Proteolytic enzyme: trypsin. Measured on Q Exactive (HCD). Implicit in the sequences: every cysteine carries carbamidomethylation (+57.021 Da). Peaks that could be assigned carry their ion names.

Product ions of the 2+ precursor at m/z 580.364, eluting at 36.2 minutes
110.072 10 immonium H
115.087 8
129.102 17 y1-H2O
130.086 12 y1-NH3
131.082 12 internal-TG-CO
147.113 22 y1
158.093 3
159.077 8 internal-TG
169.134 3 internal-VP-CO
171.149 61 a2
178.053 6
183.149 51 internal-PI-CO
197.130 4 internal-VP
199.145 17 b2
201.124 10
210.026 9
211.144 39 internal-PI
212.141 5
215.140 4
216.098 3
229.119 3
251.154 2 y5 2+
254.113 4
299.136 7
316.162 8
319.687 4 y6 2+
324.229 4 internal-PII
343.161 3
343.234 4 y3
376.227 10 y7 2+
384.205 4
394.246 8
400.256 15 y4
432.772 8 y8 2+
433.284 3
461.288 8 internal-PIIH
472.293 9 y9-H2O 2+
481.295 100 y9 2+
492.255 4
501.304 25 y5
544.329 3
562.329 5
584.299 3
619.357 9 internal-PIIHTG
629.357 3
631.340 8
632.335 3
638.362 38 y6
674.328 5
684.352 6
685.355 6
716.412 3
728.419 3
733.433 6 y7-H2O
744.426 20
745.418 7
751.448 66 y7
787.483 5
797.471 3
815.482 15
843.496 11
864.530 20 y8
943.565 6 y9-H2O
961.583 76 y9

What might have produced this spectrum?
* VVPIIHTGPVK, probability 0.99